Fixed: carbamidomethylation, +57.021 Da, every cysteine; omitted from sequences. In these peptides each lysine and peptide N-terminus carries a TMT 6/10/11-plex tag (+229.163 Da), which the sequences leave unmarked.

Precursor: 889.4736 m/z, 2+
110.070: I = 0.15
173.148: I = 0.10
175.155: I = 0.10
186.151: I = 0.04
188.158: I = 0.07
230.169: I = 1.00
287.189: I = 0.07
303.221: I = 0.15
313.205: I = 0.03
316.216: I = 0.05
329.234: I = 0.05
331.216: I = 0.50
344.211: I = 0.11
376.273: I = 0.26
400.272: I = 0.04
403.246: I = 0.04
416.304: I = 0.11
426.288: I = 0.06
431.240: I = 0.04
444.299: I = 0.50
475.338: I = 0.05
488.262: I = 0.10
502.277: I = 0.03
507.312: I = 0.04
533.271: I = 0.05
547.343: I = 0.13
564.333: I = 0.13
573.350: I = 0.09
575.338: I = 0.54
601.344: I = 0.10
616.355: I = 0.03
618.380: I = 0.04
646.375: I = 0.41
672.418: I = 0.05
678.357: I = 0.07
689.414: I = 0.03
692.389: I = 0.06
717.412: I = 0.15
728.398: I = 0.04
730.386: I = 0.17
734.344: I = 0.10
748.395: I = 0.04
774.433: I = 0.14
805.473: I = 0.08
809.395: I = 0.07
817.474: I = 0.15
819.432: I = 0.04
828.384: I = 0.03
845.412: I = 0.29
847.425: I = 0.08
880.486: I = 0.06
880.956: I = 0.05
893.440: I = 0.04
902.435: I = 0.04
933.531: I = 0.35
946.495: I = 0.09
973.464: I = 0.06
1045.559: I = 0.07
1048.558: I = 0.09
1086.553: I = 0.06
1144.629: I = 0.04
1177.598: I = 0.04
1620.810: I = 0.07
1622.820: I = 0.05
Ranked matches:
* NSGIEN[Deamidated]GALQGMK, 0.99
PTMs: deamidation on N6
Monoisotopic mass: 1776.9446 Da
Bond coverage: 12 of 12
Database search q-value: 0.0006
Measured neutral mass: 1776.933 Da
Residues whose order the peaks leave open: none
Annotated peaks:
  376.273 y(1)
  507.312 y(2)
  564.333 y(3)
  692.389 y(4)
  805.473 y(5)
  933.531 y(7)
  1048.558 y(8)
  1177.598 y(9)
  344.211 b(1)
  431.240 b(2)
  488.262 b(3)
  601.344 b(4)
  730.386 b(5)
  845.412 b(6)
  902.435 b(7)
  973.464 b(8)
  1086.553 b(9)
  828.384 b(6)-17
  316.216 a(1)
  403.246 a(2)
  573.350 a(4)
  880.956 p-17(2+)
  230.169 tag ion

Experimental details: They suggest casein labelled with tandem mass tags (TMT) and measured in four runs, possibly as a method or standard test. The sample was digested using trypsin. Fragmentation = HCD.